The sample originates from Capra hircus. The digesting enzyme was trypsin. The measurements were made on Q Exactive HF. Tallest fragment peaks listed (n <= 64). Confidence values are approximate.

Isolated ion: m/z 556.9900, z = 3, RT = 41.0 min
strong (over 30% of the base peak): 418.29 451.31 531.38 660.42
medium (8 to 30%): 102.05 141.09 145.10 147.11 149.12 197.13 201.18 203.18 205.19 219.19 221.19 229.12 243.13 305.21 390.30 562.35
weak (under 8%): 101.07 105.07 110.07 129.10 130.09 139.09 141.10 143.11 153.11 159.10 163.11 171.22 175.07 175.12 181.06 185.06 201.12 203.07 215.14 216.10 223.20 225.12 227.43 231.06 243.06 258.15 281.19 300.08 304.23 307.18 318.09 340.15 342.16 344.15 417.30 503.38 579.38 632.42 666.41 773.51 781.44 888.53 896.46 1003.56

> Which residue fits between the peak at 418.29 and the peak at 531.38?
Spacing 113.09 -> leucine or isoleucine (L/I), residue mass 113.08.

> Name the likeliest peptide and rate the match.
[iTRAQ8plex]-LIELDDSQK[iTRAQ8plex]
Confidence in the match: almost certain, 99%

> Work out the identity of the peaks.
imm Q (101.07), imm E (102.05), DS-CO internal (175.07), DS-H2O internal (185.06), LD-CO internal (201.12), DS internal (203.07), IE-CO internal (215.14), SQ internal (216.10), IE-H2O internal (225.12), LD internal (229.12), DD internal (231.06), IE internal (243.13), DDS-H2O internal (300.08), whole tag (305.21), DDS internal (318.09), a1 (390.30), b1 (418.29), y1 (451.31), a2 (503.38), b2 (531.38), y2-NH3 (562.35), y2 (579.38), a3 (632.42), b3 (660.42), y3 (666.41), b4 (773.51), y4 (781.44), b5 (888.53), y5 (896.46), b6 (1003.56)

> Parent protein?
DENN domain containing 4C (A0A8C2NRP3), residues 692 to 700 (not unique: other genes encoding it, 4).

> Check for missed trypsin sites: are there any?
It has none.